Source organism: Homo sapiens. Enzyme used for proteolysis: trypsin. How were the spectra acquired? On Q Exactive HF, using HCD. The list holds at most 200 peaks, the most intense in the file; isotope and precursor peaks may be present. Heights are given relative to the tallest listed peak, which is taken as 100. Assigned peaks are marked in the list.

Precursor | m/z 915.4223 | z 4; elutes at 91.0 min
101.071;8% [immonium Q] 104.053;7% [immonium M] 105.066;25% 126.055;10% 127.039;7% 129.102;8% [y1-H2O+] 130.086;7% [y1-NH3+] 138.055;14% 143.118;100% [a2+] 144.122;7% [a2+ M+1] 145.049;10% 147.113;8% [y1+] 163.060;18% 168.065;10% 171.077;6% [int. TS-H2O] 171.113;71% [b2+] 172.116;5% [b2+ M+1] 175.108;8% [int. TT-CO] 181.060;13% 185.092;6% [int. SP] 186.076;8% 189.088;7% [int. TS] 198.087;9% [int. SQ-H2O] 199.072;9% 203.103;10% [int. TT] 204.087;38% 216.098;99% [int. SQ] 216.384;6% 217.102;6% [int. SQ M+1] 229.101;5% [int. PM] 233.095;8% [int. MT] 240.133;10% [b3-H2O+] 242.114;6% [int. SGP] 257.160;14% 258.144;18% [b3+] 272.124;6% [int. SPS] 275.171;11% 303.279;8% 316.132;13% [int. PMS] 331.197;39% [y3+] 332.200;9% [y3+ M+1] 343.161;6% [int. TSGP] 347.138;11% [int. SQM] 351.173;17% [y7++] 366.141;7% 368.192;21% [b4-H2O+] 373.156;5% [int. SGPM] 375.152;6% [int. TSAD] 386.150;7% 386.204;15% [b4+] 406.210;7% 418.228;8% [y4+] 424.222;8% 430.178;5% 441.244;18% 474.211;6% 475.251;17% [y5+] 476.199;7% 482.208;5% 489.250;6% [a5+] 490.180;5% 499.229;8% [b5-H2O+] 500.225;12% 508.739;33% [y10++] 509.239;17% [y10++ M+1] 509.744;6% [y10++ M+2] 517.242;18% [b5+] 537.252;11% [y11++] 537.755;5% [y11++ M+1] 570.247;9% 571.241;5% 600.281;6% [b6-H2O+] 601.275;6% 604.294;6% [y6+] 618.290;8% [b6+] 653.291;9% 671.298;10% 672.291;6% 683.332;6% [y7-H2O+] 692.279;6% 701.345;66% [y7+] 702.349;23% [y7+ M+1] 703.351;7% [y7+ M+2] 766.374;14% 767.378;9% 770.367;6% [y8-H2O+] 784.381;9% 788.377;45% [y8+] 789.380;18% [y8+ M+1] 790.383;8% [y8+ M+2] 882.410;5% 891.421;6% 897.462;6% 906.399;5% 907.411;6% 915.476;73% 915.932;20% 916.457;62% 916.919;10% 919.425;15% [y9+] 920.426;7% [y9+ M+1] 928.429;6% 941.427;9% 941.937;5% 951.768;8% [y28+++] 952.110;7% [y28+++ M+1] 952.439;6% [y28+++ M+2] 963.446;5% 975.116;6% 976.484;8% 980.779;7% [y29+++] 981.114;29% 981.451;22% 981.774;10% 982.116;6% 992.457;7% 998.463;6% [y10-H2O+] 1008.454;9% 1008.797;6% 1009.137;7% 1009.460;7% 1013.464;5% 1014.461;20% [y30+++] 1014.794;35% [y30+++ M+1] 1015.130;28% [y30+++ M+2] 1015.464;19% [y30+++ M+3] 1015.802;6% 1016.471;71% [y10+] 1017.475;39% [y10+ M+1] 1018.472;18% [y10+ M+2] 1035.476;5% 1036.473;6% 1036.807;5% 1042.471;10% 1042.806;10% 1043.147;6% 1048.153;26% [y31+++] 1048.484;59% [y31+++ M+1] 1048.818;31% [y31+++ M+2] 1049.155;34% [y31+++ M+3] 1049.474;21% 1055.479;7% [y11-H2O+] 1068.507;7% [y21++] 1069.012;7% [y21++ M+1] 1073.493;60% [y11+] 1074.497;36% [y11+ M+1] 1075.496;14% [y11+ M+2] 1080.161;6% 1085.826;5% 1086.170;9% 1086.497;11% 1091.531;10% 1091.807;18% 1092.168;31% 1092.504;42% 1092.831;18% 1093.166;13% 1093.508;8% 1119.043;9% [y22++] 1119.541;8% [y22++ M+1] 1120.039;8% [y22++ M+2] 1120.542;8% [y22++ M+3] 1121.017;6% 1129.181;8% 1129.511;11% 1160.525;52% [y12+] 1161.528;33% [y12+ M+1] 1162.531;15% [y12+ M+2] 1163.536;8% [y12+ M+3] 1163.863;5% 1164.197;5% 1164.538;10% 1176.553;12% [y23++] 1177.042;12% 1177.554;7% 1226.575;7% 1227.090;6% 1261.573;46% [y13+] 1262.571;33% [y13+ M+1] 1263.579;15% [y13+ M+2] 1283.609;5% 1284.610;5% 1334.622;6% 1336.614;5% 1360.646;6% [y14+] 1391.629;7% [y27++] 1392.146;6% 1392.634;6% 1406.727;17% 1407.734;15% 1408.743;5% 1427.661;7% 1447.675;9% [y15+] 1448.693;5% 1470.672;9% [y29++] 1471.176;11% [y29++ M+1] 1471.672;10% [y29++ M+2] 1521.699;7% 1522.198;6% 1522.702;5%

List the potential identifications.
GLSQMTTSADTDVDTSKDKTESVTSGPMSPEGSPSK 99%